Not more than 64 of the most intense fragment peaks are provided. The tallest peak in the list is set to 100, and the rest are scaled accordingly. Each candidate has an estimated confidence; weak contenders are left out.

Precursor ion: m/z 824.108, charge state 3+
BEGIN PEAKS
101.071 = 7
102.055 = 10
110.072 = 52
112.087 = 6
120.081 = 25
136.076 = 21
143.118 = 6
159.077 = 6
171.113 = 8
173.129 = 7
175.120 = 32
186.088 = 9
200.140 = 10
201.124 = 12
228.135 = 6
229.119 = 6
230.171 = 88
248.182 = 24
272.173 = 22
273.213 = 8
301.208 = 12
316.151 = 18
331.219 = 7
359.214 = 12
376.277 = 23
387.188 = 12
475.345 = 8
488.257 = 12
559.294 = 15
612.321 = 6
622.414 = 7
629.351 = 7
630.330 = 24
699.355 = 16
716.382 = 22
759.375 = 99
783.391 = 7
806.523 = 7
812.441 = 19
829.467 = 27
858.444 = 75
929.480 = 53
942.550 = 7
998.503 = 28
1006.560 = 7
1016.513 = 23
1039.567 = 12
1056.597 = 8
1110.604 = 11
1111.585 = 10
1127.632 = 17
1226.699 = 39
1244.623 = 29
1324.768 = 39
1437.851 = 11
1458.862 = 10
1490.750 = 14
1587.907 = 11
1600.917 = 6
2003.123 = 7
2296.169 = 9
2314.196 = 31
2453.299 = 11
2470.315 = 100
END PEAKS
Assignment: (tmt)-EEAAEVASLDVANIISGSGRPR
ID confidence: 99%
Could also be: none
Mods: a TMT 6/10/11-plex tag on the N-terminus; Matched intensity: 72%; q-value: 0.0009; From protein: HIRA-interacting protein 3 (HIRIP3, Q9BW71); Protein positions: 485-506; Species: Homo sapiens; Measured neutral mass: 2469.302 Da; Order taken from the database: L9-D10, G17-R20
Ion assignments: 2470.315 is precursor; 759.375 is b5; 230.171 is intact tag; 858.444 is b6; 929.480 is b7; 1226.699 is y12; 175.120 is y1; 1244.623 is b10; 998.503 is b8-H2O; 829.467 is y8; 630.330 is b4; 1016.513 is b8; 716.382 is y7; 272.173 is y2; 812.441 is y8-NH3; 316.151 is int SLD; 1127.632 is y11; 699.355 is y7-NH3; 559.294 is b3; 387.188 is int EVAS; 488.257 is b2; 201.124 is int SL; 1039.567 is y10-NH3; 359.214 is b1; 1110.604 is y11-NH3; 102.055 is imm E; 200.140 is int NI-CO; 1111.585 is b9-H2O; 186.088 is int AN; 171.113 is int VA; 1056.597 is y10; 942.550 is y9; 173.129 is int SL-CO; 331.219 is a1; 629.351 is y6; 112.087 is imm R-NH3; 228.135 is int NI; 143.118 is int VA-CO; 612.321 is b4-H2O; 229.119 is int EV; 159.077 is int AS

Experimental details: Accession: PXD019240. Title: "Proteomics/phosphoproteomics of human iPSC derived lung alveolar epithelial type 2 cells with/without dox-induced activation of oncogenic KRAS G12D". Sample from Homo sapiens. Sample details: strain: iPSC line with NKX2-1 GFP and SFTPC tdTomato reporters; material: iPSC-derived alveolar epithelial type 2 cells; genotype: doxycycline-inducible KRAS G12D in AAVS1; extract: whole proteome; tmt mix: doxycycline vs vehicle. Digestion was done with trypsin. Measurements were performed with Q Exactive HF-X as the instrument. Charge deconvolution was applied to those fragments whose charge was readable.